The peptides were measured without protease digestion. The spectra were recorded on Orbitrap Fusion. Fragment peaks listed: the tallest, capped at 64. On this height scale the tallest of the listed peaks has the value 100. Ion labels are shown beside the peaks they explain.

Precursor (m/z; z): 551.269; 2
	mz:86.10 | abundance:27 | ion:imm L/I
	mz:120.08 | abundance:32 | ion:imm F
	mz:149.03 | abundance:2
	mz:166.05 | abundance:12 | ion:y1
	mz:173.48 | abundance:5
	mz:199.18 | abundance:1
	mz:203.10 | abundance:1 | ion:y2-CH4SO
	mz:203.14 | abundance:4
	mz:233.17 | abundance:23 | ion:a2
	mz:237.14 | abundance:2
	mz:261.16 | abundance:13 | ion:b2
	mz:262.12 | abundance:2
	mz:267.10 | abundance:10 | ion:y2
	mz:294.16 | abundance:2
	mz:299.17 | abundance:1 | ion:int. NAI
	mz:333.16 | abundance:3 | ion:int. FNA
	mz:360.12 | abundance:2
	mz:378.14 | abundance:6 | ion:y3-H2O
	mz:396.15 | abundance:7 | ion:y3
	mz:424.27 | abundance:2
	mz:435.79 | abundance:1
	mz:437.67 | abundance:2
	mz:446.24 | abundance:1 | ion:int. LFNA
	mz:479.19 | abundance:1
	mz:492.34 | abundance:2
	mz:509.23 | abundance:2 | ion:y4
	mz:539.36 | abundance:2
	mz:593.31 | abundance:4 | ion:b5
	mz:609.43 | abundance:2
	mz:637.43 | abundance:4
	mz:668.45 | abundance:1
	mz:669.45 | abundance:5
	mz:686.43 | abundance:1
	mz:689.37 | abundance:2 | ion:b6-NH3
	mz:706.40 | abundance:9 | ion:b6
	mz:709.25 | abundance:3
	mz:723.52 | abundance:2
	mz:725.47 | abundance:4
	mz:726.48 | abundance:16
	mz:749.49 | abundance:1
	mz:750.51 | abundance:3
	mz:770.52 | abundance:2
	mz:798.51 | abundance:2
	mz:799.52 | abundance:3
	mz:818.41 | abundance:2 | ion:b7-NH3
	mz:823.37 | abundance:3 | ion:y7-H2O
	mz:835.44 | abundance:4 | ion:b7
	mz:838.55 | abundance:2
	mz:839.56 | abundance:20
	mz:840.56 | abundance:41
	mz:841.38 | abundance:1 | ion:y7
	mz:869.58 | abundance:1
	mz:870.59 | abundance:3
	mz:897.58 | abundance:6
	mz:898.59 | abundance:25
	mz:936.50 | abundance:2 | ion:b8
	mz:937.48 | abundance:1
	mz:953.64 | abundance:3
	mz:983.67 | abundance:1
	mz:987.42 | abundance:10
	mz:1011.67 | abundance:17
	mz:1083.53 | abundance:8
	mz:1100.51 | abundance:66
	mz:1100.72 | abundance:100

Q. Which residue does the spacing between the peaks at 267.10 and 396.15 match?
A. Delta = 129.05; match: glutamate (E) (residue mass 129.04).

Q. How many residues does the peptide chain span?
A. Length: 9 residues.

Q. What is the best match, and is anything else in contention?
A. FLFNAIETM(+15.99), probability 0.99

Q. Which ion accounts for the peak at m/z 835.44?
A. Ion: b7. m/z: 835.44. Corresponds to the first 7 residues (FLFNAIE), charge 1+.